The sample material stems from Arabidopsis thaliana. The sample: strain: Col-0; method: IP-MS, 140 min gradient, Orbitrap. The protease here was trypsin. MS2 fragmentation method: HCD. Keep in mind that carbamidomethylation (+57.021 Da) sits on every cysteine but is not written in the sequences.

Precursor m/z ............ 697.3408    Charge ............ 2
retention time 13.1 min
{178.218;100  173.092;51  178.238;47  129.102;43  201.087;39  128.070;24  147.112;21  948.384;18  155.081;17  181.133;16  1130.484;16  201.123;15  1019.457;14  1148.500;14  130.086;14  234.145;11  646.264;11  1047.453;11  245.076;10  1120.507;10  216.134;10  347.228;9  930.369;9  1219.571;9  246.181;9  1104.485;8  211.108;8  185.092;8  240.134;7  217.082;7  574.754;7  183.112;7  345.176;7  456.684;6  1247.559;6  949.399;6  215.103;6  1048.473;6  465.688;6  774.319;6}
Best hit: CVRDDQSSVTVK [99%]
Chemical formula: C55H96N18O22S
Calculated mass: 1392.6667 Da
Precursor mass error: +0.2 ppm
Explained intensity: 36%
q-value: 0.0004
Order taken from the database: C1-D5
Matched peaks: 147.112 = y1, 246.181 = y2, 347.228 = y3, 646.264 = b5, 774.319 = b6, 948.384 = b8, 1047.453 = b9, 1148.500 = b10, 574.754 = b10^2+, 1247.559 = b11, 129.102 = y1-18, 130.086 = y1-17, 930.369 = b8-18, 465.688 = b8-18^2+, 1130.484 = b10-18, 1019.457 = a9, 1120.507 = a10, 1219.571 = a11